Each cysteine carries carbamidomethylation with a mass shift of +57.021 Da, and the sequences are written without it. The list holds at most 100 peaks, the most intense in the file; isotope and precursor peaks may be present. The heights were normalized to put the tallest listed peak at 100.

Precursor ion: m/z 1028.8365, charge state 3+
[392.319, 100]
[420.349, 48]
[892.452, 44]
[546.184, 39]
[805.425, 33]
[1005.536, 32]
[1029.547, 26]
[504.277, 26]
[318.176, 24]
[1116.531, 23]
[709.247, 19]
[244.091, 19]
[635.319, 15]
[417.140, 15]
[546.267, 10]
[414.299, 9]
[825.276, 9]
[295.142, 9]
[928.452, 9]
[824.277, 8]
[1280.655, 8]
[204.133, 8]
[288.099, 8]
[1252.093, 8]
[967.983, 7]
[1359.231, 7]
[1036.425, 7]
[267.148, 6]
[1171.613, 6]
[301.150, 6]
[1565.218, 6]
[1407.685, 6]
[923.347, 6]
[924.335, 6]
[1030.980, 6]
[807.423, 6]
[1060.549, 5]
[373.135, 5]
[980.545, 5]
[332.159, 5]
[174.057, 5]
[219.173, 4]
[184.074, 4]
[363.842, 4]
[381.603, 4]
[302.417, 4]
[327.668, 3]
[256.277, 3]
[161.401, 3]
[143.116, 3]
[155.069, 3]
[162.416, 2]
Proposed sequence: [Acetyl]-MNEEYDVIVLGTGLTECILSGIMSVNGK, very high
Chemical formula: C132H218N32O46S3; Precursor mass error: +0.4 ppm; Explained intensity: 47%; Backbone bonds with an ion: 16 of 27; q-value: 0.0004; Protein's organism: Homo sapiens
Assignments: 204.133 [y2], 318.176 [y3], 504.277 [y5], 635.319 [y6], 805.425 [y8], 892.452 [y9], 1005.536 [y10], 1407.685 [y13], 174.057 [b1], 288.099 [b2], 417.140 [b3], 546.184 [b4], 709.247 [b5], 824.277 [b6], 923.347 [b7], 1036.425 [b8], 301.150 [y3-NH3], 244.091 [int NE], 373.135 [int NEE]

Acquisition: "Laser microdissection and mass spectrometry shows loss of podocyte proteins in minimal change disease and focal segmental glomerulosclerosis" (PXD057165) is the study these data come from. The sample was obtained from Homo sapiens. Protease: trypsin. The data come from Q Exactive.